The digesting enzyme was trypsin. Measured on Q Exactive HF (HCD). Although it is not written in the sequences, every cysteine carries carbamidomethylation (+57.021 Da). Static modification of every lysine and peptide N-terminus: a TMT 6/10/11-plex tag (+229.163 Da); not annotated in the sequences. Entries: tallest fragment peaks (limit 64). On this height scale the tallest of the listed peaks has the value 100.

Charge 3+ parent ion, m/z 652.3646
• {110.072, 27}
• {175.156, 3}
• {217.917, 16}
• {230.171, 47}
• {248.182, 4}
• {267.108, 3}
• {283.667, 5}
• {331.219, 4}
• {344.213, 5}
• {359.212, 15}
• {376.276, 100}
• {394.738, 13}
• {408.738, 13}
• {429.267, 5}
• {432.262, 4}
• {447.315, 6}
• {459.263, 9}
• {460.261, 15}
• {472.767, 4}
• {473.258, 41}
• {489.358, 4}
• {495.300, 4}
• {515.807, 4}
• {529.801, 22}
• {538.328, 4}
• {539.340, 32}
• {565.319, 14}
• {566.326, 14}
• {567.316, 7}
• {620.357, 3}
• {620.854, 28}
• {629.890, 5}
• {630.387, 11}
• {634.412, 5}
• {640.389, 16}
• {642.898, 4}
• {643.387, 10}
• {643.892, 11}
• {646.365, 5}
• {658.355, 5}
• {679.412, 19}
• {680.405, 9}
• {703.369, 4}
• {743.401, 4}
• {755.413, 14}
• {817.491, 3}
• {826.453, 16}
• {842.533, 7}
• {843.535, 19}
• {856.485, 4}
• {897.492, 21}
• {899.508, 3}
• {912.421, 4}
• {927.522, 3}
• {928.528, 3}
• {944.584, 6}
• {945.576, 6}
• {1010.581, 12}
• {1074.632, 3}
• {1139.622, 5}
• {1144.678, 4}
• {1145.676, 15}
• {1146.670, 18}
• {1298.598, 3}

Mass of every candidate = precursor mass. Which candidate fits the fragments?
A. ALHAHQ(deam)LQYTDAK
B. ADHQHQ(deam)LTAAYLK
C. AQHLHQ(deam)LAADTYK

C, sequence AQHLHQ(deam)LAADTYK.

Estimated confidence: 99%
Explained peaks:
376.276  y1
539.340  y2
640.389  y3
755.413  y4
826.453  y5
897.492  y6
1010.581  y7
1139.622  y8
429.267  b2
566.326  b3
283.667  b3²⁺
679.412  b4
408.738  b5²⁺
473.258  b6²⁺
529.801  b7²⁺
565.319  b8²⁺
658.355  b10²⁺
538.328  a3
646.365  precursor-H2O³⁺
267.108  HQ(deam) internal
110.072  immonium H
230.171  intact tag